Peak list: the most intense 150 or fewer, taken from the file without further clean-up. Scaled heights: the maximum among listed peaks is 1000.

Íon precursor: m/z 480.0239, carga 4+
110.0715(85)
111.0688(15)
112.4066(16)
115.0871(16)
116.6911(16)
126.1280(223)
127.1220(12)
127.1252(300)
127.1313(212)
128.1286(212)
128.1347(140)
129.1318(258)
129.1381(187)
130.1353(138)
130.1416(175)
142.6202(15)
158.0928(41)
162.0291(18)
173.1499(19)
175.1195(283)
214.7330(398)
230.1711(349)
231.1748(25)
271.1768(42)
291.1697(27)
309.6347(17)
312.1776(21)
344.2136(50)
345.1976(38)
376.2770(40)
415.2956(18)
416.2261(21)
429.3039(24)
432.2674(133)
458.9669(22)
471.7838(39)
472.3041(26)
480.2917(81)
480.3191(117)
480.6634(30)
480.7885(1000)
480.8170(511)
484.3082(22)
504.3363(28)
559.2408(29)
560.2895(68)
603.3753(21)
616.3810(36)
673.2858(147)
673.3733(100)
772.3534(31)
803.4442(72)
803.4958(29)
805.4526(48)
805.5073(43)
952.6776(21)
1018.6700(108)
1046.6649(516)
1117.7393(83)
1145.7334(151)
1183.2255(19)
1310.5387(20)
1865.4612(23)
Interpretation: [+229.1629]-TTLGSK[+229.1629]VVNSC[+57.0215]HR [near certain, 99%]
Molecular formula: C75[13C]8H143N23[15N]2O24S | Monoisotopic mass: 1916.0668 Da | Precursor mass error: -0.1 ppm | Share of listed intensity explained: 55% | Backbone bonds with an ion: 7 of 12 | Protein: T-complex protein 1 subunit epsilon (CCT5, P48643) | Location: 171-183 | Taxon: Homo sapiens | Order not fixed by the main ion series: T1-T2, L3-K6, S10-C11
Fragment ions:
m/z 110.0715: imm(H)
m/z 126.1280: tag reporter
m/z 127.1220: tag reporter
m/z 127.1252: tag reporter
m/z 127.1313: tag reporter
m/z 128.1286: tag reporter
m/z 128.1347: tag reporter
m/z 129.1318: tag reporter
m/z 129.1381: tag reporter
m/z 130.1353: tag reporter
m/z 130.1416: tag reporter
m/z 158.0928: y1-NH3
m/z 175.1195: y1
m/z 230.1711: whole tag
m/z 231.1748: whole tag iso1
m/z 312.1776: y2
m/z 432.2674: b2
m/z 559.2408: y4
m/z 673.2858: y5
m/z 772.3534: y6
m/z 1018.6700: a6
m/z 1046.6649: b6
m/z 1117.7393: a7
m/z 1145.7334: b7

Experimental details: In terms of species, the sample is from Homo sapiens. Human iPSC-derived alveolar epithelial type 2 cells (iAEC2s) engineered with a doxycycline-inducible oncogenic KRAS G12D cassette were used to model the earliest events of lung adenocarcinoma initiation. Dox-exposed and vehicle-exposed cells were compared by TMT-labelled deep proteomics and phosphoproteomics; all eight samples were pooled in one TMT set, so every run holds both conditions. Recorded for this sample: strain: iPSC line with NKX2-1 GFP and SFTPC tdTomato reporters; material: iPSC-derived alveolar epithelial type 2 cells; genotype: doxycycline-inducible KRAS G12D in AAVS1; extract: whole proteome; tmt mix: doxycycline vs vehicle. Protease for the digest: trypsin. Measured on Q Exactive HF-X. Fragment peaks have been charge-reduced to 1+ wherever their charge could be determined.